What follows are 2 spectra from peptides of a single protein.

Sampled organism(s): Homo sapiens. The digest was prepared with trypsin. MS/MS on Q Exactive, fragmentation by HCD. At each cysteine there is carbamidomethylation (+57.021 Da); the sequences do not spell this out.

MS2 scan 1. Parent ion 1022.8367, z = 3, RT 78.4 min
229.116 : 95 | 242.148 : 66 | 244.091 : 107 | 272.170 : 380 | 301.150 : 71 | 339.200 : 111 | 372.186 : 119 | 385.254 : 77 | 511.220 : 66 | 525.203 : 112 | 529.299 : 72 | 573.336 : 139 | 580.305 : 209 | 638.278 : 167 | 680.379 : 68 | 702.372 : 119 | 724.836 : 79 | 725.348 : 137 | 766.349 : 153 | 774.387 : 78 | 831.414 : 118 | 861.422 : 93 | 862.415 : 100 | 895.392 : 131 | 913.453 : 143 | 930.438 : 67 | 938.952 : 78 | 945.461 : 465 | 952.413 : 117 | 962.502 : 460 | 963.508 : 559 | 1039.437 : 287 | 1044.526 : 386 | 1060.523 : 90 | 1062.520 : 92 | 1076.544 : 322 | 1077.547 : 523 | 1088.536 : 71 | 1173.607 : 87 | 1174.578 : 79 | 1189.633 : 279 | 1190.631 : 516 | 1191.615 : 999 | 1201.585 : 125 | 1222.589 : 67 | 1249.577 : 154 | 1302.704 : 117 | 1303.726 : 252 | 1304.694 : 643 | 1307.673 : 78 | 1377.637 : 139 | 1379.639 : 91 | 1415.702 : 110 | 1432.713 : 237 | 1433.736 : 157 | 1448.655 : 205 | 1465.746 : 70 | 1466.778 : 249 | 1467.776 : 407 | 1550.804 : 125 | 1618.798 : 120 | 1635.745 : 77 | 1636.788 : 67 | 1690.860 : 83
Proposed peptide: HSDGQLQEGSPIQAWQLFVNEESTIPR
Estimated confidence: 99%
Competing matches: n/a
Matched peaks:
mz,ion
272.170,y2
385.254,y3
573.336,y5
702.372,y6
831.414,y7
945.461,y8
1044.526,y9
1191.615,y10
1304.694,y11
1618.798,y13
525.203,b5
638.278,b6
766.349,b7
895.392,b8
952.413,b9
1039.437,b10
1249.577,b12
1377.637,b13
1448.655,b14
724.836,b14 2+
1173.607,y10-H2O
1174.578,y10-NH3
1415.702,y12-NH3
1077.547,y19-H2O 2+
511.220,b10-H2O 2+
242.148,internal QL
244.091,internal NE
339.200,internal PIQ

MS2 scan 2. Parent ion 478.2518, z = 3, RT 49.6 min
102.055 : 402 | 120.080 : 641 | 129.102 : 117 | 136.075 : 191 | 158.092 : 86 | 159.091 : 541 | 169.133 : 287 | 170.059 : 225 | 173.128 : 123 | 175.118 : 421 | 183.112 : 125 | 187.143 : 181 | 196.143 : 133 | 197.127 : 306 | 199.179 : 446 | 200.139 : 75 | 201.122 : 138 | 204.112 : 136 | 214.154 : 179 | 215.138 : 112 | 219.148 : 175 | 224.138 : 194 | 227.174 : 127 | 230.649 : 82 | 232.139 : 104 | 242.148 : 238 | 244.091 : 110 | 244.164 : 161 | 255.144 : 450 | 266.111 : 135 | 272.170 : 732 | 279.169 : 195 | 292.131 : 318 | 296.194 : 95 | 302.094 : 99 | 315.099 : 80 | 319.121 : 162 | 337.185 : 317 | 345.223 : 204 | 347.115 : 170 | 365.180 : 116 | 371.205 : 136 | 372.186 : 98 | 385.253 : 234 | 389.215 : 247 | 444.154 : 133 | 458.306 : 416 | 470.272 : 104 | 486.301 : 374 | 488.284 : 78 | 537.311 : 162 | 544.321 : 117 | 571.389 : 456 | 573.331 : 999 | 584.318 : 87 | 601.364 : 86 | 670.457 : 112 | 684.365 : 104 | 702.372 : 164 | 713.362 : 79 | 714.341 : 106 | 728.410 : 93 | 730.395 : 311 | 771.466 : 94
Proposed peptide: QLFVNEESTIPR
Estimated confidence: 99%
Competing matches: n/a
Matched peaks:
mz,ion
175.118,y1
272.170,y2
385.253,y3
486.301,y4
573.331,y5
702.372,y6
242.148,b2
389.215,b3
488.284,b4
158.092,y1-NH3
255.144,y2-NH3
684.365,y6-H2O
224.138,b2-H2O
371.205,b3-H2O
372.186,b3-NH3
470.272,b4-H2O
584.318,b5-H2O
713.362,b6-H2O
714.341,b6-NH3
214.154,a2
187.143,internal TI-CO
197.127,internal TI-H2O
215.138,internal TI
244.091,internal NE
102.055,immonium E
120.080,immonium F

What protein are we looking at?
Polymeric immunoglobulin receptor (PIGR, P01833).

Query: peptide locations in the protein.
HSDGQLQEGSPIQAWQLFVNEESTIPR (328-354), QLFVNEESTIPR (343-354).

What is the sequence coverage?
covered=27; length=764 residues; coverage=4%